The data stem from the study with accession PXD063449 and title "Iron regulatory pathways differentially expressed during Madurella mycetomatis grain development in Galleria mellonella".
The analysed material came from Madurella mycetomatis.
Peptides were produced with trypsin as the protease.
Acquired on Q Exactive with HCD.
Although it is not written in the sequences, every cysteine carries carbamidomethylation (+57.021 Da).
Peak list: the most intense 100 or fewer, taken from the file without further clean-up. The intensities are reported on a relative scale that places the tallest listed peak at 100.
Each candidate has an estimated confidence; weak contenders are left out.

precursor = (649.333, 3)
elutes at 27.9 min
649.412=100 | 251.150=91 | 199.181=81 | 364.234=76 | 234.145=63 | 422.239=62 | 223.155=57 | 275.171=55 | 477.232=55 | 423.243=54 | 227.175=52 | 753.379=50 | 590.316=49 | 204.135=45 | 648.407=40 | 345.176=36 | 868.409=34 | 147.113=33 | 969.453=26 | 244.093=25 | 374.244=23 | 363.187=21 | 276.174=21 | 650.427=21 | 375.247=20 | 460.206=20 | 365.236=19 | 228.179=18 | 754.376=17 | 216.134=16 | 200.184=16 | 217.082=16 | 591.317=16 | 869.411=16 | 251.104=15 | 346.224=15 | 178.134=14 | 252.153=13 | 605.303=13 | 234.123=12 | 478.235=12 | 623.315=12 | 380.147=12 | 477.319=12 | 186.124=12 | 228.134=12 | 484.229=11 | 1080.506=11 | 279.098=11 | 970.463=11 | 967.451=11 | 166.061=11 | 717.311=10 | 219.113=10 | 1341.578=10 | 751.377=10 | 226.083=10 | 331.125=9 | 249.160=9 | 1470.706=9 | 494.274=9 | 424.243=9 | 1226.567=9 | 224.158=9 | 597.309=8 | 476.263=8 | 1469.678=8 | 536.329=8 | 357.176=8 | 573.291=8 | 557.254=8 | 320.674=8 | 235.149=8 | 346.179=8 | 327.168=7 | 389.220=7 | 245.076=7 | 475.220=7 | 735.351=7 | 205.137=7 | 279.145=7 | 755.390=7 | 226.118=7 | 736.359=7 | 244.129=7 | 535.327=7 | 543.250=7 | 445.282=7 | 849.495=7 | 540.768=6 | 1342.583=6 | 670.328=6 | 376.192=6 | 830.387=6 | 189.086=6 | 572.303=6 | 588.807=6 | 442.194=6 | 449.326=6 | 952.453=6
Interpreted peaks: [(147.113, "y1+"), (234.145, "y2+"), (363.187, "y3+"), (477.232, "y4+"), (590.316, "y5+"), (753.379, "y6+"), (868.409, "y7+"), (969.453, "y8+"), (1226.567, "y10+"), (1341.578, "y11+"), (1469.678, "y12+"), (735.351, "y12++"), (227.175, "b2+"), (364.234, "b3+"), (477.319, "b4+"), (849.495, "b7+"), (597.309, "b10++"), (216.134, "y2-H2O+"), (345.176, "y3-H2O+"), (460.206, "y4-NH3+"), (572.303, "y5-H2O+"), (573.291, "y5-NH3+"), (346.224, "b3-H2O+"), (588.807, "b10-NH3++"), (670.328, "b11-NH3++"), (199.181, "a2+"), (449.326, "a4+"), (189.086, "internal TD-CO"), (217.082, "internal TD"), (223.155, "internal LH-CO"), (226.083, "internal NE-H2O"), (228.134, "internal LN"), (244.093, "internal NE"), (244.129, "internal KD"), (245.076, "internal DE"), (251.104, "internal DY-CO"), (251.150, "internal LH"), (279.098, "internal DY"), (331.125, "internal NES"), (357.176, "internal LNE"), (380.147, "internal TDY"), (494.274, "internal HLKD"), (200.184, "a2+ isotope"), (224.158, "internal LH-CO isotope"), (228.179, "b2+ isotope"), (235.149, "y2+ isotope"), (252.153, "internal LH isotope"), (346.179, "y3-H2O+ isotope"), (365.236, "b3+ isotope"), (478.235, "y4+ isotope"), (591.317, "y5+ isotope"), (754.376, "y6+ isotope"), (869.411, "y7+ isotope"), (970.463, "y8+ isotope"), (1342.583, "y11+ isotope")]
Assignment: ILHLKDEQTDYLNESK 0.99
Molecular formula: C85H136N22O30 | Share of listed intensity explained: 61% | Backbone bonds with an ion: 14 of 15 | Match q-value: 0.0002 | From protein: Heat shock protein 90 (MMYC01_207924, A0A175VT02) | Position in protein: 173-188 | Organism: Madurella mycetomatis | Neutral mass: 1944.977 Da | Peptide ends: one end was not made by the enzyme